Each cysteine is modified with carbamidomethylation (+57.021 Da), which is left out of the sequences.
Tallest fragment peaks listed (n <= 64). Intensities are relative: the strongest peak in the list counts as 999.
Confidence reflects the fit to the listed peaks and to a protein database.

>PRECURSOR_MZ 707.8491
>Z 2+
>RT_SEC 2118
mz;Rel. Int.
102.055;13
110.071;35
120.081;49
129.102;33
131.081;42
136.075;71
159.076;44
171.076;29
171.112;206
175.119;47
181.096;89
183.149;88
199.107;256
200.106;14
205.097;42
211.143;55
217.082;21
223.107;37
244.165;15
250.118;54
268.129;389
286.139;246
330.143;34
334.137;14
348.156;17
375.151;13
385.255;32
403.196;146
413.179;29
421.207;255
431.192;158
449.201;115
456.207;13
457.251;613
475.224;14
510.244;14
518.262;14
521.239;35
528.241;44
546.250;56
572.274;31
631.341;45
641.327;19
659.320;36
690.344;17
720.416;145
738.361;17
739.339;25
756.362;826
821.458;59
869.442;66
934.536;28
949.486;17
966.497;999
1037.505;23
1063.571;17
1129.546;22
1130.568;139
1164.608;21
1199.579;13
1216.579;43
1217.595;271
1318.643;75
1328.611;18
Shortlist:
#1 PTSYPIPSDGPAGR, 0.99
Modified residues: none | Formula: C62H95N17O21 | Calculated monoisotopic mass: 1413.6888 Da | Mass error: -3.7 ppm | Bond coverage: 9 of 13 | Source protein: Uncharacterized protein (SMACR_00141, A0A8S8ZJ23) | Protein's organism: Sordaria macrospora | Residues the ladder does not order: P1-T2, G10-G13
Annotation: Imm-Y (136.075), a2 (171.112), y1 (175.119), b2-H2O (181.096), PI-CO internal (183.149), b2 (199.107), PI internal (211.143), b3-H2O (268.129), b3 (286.139), SYP-H2O internal (330.143), SYP internal (348.156), a4 (421.207), b4-H2O (431.192), b4 (449.201), y5 (457.251), a5 (518.262), b5-H2O (528.241), b5 (546.250), y6 (572.274), b6-H2O (641.327), y7 (659.320), y8-H2O (738.361), y8-NH3 (739.339), y8 (756.362), y9 (869.442), y10-NH3 (949.486), y10 (966.497), y11 (1129.546), y12-NH3 (1199.579), y12 (1216.579)

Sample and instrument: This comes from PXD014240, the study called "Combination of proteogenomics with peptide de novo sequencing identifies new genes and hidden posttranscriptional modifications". Sample organism: Sordaria macrospora. Sample conditions: strain: R19027 (wild type); genotype: wild type; genome: PRJNA391581; material: mycelium; time: 7 days; medium: BMM liquid medium; method: trypsin digestion, pH 8. The sample was digested using trypsin.